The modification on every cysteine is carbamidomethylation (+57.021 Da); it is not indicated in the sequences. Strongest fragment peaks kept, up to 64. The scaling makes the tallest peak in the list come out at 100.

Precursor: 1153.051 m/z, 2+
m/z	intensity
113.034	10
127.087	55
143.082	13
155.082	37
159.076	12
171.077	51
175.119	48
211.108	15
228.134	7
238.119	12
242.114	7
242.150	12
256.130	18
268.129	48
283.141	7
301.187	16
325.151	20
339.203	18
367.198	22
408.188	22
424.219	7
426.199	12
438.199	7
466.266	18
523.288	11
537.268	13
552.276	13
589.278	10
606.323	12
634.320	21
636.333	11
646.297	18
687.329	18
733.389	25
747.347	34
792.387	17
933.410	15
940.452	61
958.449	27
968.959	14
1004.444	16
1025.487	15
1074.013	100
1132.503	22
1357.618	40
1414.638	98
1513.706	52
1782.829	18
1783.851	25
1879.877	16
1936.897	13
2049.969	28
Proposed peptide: TGPP[+15.9949]GPP[+15.9949]GVVGPQGAAGETGPMGER (favoured)
Measured neutral mass: 2304.087 Da
Peaks accounted for:
y1 175.119
y5 589.278
y6 646.297
y7 747.347
y9 933.410
y10 1004.444
y12 1132.503
y14 1357.618
y15 1414.638
y16 1513.706
y19 1782.829
y20(2+) 940.452
y21(2+) 968.959
y22 2049.969
y22(2+) 1025.487
y23(2+) 1074.013
b2 159.076
b3 256.130
b5 426.199
b9 792.387
b3-H2O 238.119
b5-H2O 408.188
a3 228.134
int. GP-CO 127.087
int. AA 143.082
int. GP 155.082
int. P[+15.9949]G 171.077
int. PP[+15.9949] 211.108
int. GPP[+15.9949] 268.129
int. GPQ 283.141
int. GPP[+15.9949]G 325.151
int. PP[+15.9949]GV 367.198
int. P[+15.9949]GPP[+15.9949]G 438.199
int. PP[+15.9949]GVV 466.266
int. PP[+15.9949]GVVG 523.288
int. P[+15.9949]GPP[+15.9949]GV 537.268

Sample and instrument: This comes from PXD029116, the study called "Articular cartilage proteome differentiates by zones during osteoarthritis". Organism(s): Homo sapiens. Experimental condition: material: articular cartilage; extract: middle zone. Peptides were produced with trypsin as the protease. Spectra from Q Exactive.